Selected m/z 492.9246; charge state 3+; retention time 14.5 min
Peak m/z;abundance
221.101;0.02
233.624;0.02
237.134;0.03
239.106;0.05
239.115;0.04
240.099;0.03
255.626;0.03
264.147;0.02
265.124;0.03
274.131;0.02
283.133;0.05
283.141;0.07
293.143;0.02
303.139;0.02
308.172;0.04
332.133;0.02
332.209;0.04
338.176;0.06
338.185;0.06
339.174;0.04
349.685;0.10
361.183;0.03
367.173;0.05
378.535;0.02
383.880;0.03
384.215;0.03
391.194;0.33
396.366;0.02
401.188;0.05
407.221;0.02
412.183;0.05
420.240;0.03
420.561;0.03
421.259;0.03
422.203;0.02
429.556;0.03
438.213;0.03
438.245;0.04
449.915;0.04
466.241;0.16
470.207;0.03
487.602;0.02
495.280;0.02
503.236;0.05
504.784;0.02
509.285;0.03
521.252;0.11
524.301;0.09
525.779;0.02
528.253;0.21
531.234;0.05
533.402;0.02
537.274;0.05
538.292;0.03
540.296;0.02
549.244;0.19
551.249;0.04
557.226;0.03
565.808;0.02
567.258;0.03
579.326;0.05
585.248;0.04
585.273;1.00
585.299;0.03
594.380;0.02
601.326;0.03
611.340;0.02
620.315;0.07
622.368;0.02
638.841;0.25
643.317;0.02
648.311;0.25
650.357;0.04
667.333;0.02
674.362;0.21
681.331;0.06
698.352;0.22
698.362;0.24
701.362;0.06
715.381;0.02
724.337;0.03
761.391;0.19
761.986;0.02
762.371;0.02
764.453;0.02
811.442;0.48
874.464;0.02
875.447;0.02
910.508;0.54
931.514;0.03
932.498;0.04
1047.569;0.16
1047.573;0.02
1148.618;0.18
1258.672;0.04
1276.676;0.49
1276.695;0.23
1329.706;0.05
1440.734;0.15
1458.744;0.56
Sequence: EAGATHVILGHSER
Posterior probability: 0.99
Modified residues: none | Elemental formula: C62H101N21O21 | Monoisotopic mass: 1475.7481 Da | Precursor error: +2.6 ppm | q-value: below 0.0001 | Source protein: Triosephosphate isomerase (tpiA, Q57D01) | Neutral mass: 1475.752 Da | Residues the ladder does not order: S12-R14
Explained peaks:
- int TH-H2O, 221.101
- int HV, 237.134
- int TH, 239.115
- b(3)-H2O, 240.099
- y(4)-H2O++, 255.626
- y(5)++, 293.143
- int LGH, 308.172
- int THV, 338.185
- y(6)++, 349.685
- int GATH, 367.173
- y(3), 391.194
- y(11)+++, 407.221
- b(5)-H2O, 412.183
- int ILGH, 421.259
- y(4), 528.253
- b(6)-H2O, 549.244
- y(10)-H2O++, 565.808
- b(6), 567.258
- y(5), 585.273
- y(11)-H2O++, 601.326
- y(12)++, 638.841
- b(7)-H2O, 648.311
- y(13)++, 674.362
- y(6)-NH3, 681.331
- y(6), 698.362
- b(8)-H2O, 761.391
- y(7), 811.442
- y(8), 910.508
- y(9), 1047.569
- y(10), 1148.618
- y(12)-H2O, 1258.672
- y(12), 1276.676
- y(13)-H2O, 1329.706

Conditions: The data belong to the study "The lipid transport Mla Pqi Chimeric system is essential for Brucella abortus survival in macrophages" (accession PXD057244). Taxon: Brucella abortus. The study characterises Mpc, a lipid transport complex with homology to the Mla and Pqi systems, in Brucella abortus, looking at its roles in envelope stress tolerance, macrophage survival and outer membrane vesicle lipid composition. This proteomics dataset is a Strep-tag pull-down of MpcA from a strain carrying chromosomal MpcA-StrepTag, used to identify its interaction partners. Sample conditions: material: cell lysate; extract: Strep-tag affinity pull-down of MpcA (MagStrep XT beads). The digestion used trypsin. Spectra from timsTOF Pro.